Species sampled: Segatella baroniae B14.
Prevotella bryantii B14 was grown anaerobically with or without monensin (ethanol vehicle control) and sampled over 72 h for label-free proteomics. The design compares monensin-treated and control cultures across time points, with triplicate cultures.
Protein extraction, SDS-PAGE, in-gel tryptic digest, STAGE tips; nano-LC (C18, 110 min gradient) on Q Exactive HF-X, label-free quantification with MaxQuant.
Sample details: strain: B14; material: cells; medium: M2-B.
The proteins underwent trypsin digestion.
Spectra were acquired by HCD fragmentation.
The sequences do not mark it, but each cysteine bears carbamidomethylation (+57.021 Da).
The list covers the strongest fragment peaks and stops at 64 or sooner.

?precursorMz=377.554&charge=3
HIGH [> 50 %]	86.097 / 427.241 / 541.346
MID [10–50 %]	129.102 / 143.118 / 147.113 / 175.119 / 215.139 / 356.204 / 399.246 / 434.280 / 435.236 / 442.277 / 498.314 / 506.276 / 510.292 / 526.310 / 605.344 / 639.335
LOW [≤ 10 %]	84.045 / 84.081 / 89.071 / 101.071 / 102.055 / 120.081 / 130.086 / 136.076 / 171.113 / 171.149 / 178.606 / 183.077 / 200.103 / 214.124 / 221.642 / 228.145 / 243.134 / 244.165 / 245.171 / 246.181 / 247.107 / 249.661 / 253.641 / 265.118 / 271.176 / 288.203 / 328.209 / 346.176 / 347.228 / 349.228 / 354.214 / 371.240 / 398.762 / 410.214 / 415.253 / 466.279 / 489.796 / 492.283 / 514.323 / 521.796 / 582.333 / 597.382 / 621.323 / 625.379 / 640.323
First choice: RAQAVVAM[Oxidation]LR 0.99
Mods: oxidation on M8 | Elemental formula: C47H87N17O13S | Calculated mass: 1129.6390 Da | Backbone bonds with an ion: 8 of 9 | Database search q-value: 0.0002 | Protein: Major outer membrane protein OmpA (PBR_1963, D8DWD3) | Taxon: Segatella baroniae
Identified fragments: 175.119 (y1), 288.203 (y2), 435.236 (y3), 506.276 (y4), 253.641 (y4^2+), 605.344 (y5), 228.145 (b2), 356.204 (b3), 178.606 (b3^2+), 427.241 (b4), 214.124 (b4^2+), 526.310 (b5), 625.379 (b6), 271.176 (y2-NH3), 371.240 (y3-CH4SO), 442.277 (y4-CH4SO), 221.642 (y4-CH4SO^2+), 541.346 (y5-CH4SO), 410.214 (b4-NH3), 328.209 (a3), 399.246 (a4), 498.314 (a5), 597.382 (a6), 143.118 (int(AV-CO)), 171.113 (int(AV)), 200.103 (int(AQ)), 84.045 (Imm-Q-NH3), 86.097 (Imm-L/I), 101.071 (Imm-Q)